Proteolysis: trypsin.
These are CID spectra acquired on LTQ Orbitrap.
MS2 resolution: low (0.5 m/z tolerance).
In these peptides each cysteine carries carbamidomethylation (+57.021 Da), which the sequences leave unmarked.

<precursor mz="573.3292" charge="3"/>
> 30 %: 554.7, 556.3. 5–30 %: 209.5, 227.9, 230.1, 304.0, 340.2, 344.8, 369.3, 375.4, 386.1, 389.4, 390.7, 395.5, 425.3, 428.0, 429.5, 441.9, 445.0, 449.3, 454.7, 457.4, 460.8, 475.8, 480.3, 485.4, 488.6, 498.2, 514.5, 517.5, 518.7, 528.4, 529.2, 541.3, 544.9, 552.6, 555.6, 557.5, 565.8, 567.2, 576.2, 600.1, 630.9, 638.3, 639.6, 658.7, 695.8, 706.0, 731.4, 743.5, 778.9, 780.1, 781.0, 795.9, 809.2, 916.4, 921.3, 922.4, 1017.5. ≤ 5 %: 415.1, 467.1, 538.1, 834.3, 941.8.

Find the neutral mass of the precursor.
1716.966 Da, which is the difference m/z − 1.00728 multiplied by 3.

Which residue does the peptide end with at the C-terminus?
K (lysine).

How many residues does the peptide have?
The peptide is 15 residues long.

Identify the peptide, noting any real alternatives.
QQALKINAALIEMFK
Estimated confidence: firm

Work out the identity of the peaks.
b9-H2O++ 460.8 | b10-H2O++ 517.5 | y9++ 518.7 | a5 541.3 | b12-H2O++ 638.3 | y11++ 639.6 | y12++ 695.8 | y13++ 731.4

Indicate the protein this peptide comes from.
Phosphoribosylaminoimidazole-succinocarboxamide synthase (purC, A0A2T5IIL1), residues 153 to 167.

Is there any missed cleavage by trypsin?
After K5; 1 in total.

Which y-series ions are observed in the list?
y9, y11, y12 and y13.

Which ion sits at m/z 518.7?
The m/z 518.7 peak is y9++, meaning the last 9 residues (NAALIEMFK), charge 2+.